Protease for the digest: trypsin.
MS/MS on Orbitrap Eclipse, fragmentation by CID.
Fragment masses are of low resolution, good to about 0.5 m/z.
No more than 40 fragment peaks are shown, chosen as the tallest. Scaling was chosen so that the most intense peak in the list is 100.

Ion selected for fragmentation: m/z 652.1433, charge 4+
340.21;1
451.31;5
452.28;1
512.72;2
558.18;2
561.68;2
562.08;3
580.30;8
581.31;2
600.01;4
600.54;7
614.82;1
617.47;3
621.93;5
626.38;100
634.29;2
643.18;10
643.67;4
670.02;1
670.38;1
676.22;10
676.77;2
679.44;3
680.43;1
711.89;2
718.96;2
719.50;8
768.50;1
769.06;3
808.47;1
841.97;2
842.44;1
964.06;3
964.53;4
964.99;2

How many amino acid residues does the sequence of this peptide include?
A total of 14 residues.

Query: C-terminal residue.
Lysine, symbol K.

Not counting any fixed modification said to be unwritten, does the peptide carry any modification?
Yes, the following: a TMTpro tag on the N-terminus, a TMTpro tag on K2 and a TMTpro tag on K14.

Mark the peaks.
451.31 y1 +K[TMTpro], 580.30 y2 +E, 679.44 y3 +V, 964.06 b11(2+), 643.18 b11(3+), 676.22 b12(3+) +V, 719.50 b13(3+) +E, 452.28 y1+i, 581.31 y2+i, 680.43 y3+i

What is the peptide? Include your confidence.
[TMTpro]-RK[TMTpro]PFSVVLFDEVEK[TMTpro]
Confidence: 0.99

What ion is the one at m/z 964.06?
m/z 964.06 corresponds to b11(2+), i.e. the first 11 residues (RKPFSVVLFDE), charge 2+.

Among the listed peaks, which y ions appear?
y1, y2 and y3.

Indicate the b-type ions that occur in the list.
b11, b12 and b13.